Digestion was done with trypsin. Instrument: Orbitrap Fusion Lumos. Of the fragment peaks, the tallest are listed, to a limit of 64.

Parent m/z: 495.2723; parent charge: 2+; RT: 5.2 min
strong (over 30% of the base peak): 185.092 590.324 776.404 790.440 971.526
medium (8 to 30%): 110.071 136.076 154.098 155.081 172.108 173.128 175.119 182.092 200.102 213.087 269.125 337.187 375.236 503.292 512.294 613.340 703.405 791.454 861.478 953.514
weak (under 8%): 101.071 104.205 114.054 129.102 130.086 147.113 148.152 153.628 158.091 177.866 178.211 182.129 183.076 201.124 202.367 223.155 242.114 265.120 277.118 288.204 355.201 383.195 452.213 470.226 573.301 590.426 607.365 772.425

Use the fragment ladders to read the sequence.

With m/z 495.2723 and charge 2+, the precursor has a neutral mass of 988.530 Da.

With water plus a proton (19.018) as the starting point, the y ladder from the C-terminus reads:
y1 175.119: +156.101 = R
y2 288.204: +113.085 = L/I
y3 375.236: +87.032 = S
y4 503.292: +128.056 = Q
y5 590.324: +87.032 = S
y6 703.405: +113.081 = L/I
y7 790.440: +87.035 = S
y8 861.478: +71.038 = A
Beyond the last y ion, up to the whole peptide (MH+): 128.06 = Q

The peptide that matches is QASLSQSIR, with a calculated mass of 988.530 Da. Note that the steps do not separate L from I.

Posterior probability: 99%
Fragment ions: y1 175.119; y2 288.204; y3 375.236; y4 503.292; y5 590.324; y6 703.405; y7 790.440; y8 861.478; b2 200.102; y1-NH3 158.091; y5-NH3 573.301; y7-H2O 772.425; b2-H2O 182.092; b2-NH3 183.076; b3-H2O 269.125; b4-NH3 383.195; b5-NH3 470.226; a1 101.071; a2 172.108; int. SL-CO 173.128; int. SL 201.124